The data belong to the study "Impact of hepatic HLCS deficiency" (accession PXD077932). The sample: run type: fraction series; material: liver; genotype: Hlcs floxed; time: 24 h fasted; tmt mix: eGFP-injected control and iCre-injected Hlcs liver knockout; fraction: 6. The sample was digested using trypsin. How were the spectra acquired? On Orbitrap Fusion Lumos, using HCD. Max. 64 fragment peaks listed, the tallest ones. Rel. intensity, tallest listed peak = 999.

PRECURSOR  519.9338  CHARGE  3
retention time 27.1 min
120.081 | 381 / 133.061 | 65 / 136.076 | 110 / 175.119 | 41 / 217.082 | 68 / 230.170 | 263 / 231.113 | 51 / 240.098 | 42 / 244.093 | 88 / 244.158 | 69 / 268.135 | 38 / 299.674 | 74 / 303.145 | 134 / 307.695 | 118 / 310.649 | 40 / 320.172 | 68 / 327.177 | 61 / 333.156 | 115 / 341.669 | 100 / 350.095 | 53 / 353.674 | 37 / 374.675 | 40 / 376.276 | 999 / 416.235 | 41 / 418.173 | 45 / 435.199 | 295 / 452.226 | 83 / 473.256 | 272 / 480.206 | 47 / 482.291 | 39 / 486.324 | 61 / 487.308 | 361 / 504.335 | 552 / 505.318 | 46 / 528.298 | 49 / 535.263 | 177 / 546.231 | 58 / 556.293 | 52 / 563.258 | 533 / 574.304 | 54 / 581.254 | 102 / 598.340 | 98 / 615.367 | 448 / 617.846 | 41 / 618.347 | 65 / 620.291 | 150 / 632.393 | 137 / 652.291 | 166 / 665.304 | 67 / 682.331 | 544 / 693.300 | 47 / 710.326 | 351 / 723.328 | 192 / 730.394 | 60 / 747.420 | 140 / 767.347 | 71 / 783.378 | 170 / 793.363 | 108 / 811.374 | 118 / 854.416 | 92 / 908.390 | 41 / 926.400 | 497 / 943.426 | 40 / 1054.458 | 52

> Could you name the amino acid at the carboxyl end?
K (lysine).

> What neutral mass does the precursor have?
Computed: 1556.780 Da. Method: (m/z − 1.00728) × 3.

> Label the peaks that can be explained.
- 376.276: y1
- 504.335: y2
- 632.393: y3
- 747.420: y4
- 320.172: b2
- 435.199: b3
- 563.258: b4
- 710.326: b5
- 811.374: b6
- 926.400: b7
- 1054.458: b8
- 486.324: y2-18
- 487.308: y2-17
- 244.158: y2-17^2
- 615.367: y3-17
- 730.394: y4-17
- 303.145: b2-17
- 418.173: b3-17
- 546.231: b4-17
- 693.300: b5-17
- 793.363: b6-18
- 908.390: b7-18
- 535.263: a4
- 682.331: a5
- 783.378: a6
- 217.082: TD internal
- 244.093: DQ internal
- 120.081: immonium F
- 136.076: immonium Y
- 230.170: cleaved tag

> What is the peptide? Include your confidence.
YRDQFTDQQK[TMT6plex] (0.99)